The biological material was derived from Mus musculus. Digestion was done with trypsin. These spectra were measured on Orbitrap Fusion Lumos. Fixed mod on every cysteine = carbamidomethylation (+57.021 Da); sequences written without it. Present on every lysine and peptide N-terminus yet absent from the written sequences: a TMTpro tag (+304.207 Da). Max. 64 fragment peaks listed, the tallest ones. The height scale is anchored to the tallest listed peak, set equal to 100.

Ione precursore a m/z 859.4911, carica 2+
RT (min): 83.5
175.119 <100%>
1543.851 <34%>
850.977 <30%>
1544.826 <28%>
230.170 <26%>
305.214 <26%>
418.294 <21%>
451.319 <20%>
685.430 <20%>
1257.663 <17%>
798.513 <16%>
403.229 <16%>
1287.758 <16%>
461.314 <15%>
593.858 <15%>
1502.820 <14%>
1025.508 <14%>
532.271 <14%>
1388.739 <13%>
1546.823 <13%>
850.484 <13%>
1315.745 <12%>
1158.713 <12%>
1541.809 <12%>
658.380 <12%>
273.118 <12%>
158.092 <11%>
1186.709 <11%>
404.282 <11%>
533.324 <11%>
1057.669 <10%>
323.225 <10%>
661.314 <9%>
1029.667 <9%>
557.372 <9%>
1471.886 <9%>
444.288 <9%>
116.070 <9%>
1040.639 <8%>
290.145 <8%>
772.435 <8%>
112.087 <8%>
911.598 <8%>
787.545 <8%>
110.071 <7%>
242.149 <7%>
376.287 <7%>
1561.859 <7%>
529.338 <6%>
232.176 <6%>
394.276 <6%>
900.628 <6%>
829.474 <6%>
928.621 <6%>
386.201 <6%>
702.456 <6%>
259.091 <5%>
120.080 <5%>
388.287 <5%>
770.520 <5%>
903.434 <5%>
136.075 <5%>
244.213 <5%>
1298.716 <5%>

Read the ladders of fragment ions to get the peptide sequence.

The neutral mass is 1716.968 Da for the 2+ precursor at m/z 859.4911.

We read the y series from the C-terminus, starting from water plus a proton (19.018):
y1 175.119: +156.101 = R
y2 290.145: +115.026 = D
y3 403.229: +113.084 = L/I
y4 532.271: +129.042 = E
y5 661.314: +129.043 = E
y7 903.434: +242.120 = perhaps E + L/I, or N + Q (order unknown)
y? 1257.663: +354.229 = a gap, not read here
MH+ minus the last y ion: 460.31 = R with the terminal +304.21

Beginning at a proton (1.007), read the b ions from the N-terminus:
b1 461.314: +460.307 = R with the terminal +304.21
b3 702.456: +241.142 = perhaps L/I + Q (order unknown)
b5 928.621: +226.165 = tentatively L/I + L/I
b6 1057.669: +129.048 = E
b7 1186.709: +129.040 = E
b8 1315.745: +129.036 = E
b10 1543.851: +228.106 = perhaps D + L/I, or E + V, or M + P (order unknown)
Delta (MH+ - H2O - last b): 156.11 = R

Joining the ladders at b 702.456 and y 903.434: 113.09 = L/I
Joining the ladders at b 928.621 and y 903.434: 113.07 = L/I

From these steps alone: R<241.142>LLEEELDR. L = Leu or Ile.

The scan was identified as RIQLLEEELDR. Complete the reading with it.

IQ weighs 241.143, for the gap of 241.142.
Its calculated mass is 1716.969 Da, and the precursor gives 1716.968.

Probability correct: 99%
Assigned peaks: 175.119 y1; 290.145 y2; 403.229 y3; 532.271 y4; 661.314 y5; 903.434 y7; 1257.663 y10; 461.314 b1; 702.456 b3; 928.621 b5; 1057.669 b6; 529.338 b6^2; 1186.709 b7; 593.858 b7^2; 1315.745 b8; 658.380 b8^2; 1543.851 b10; 772.435 b10^2; 158.092 y1-NH3; 273.118 y2-NH3; 386.201 y3-NH3; 557.372 b2-NH3; 685.430 b3-NH3; 798.513 b4-NH3; 911.598 b5-NH3; 1040.639 b6-NH3; 1298.716 b8-NH3; 900.628 a5; 1029.667 a6; 1158.713 a7; 1287.758 a8; 850.484 precursor-H2O^2; 850.977 precursor-NH3^2; 242.149 internal IQ; 259.091 internal EE; 112.087 imm R-NH3; 305.214 intact tag